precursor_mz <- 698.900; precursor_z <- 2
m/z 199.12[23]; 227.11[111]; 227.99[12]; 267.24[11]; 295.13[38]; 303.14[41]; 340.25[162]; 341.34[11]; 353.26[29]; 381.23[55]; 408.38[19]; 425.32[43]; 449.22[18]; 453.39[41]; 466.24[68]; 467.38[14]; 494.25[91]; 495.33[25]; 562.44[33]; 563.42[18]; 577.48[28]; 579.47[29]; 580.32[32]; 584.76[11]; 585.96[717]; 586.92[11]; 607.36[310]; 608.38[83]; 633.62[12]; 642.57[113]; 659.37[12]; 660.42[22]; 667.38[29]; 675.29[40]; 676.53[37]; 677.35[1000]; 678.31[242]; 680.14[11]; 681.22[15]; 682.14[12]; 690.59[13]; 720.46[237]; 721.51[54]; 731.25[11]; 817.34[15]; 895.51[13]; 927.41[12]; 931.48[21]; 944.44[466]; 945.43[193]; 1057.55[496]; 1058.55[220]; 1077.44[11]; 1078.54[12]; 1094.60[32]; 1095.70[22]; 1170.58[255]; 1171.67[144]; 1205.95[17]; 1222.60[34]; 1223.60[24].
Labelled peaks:
  199.12 a2
  227.11 b2
  303.14 y2
  340.25 b3
  425.32 a4
  453.39 b4
  466.24 y3
  467.38 y3+i
  579.47 a6
  580.32 y4
  585.96 y10^2
  607.36 b6
  608.38 b6+i
  642.57 y11^2
  660.42 y5-NH3
  677.35 y5
  678.31 y5+i
  720.46 b7
  721.51 b7+i
  931.48 b9
  944.44 y8
  945.43 y8+i
  1057.55 y9
  1058.55 y9+i
  1094.60 b10
  1095.70 b10+i
  1170.58 y10
  1171.67 y10+i
  1222.60 b11
  1223.60 b11+i
Proposed sequence: ILLLD(-18.01)GLPNYQR
Probability correct: 0.85
Alternatives: none close
Modifications: dehydration on D5; Theoretical neutral mass: 1395.7874 Da; Share of listed intensity explained: 89%; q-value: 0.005; Protein match: Bacterioferritin BfrA (bfr, P9WPQ9); Position in protein: 62-73; Taxon: Mycobacterium tuberculosis; Residues the ladder does not order: D5-G6

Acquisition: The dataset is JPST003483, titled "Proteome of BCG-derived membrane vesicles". Species sampled: Mycobacterium tuberculosis variant bovis BCG. Recorded for this sample: strain: BCG; material: membrane vesicles; extract: SDS-PAGE in-gel tryptic digest. Cleavage enzyme: trypsin. Acquired on LTQ Orbitrap Velos Pro. Low-resolution MS/MS; allow 0.5 m/z on fragment masses.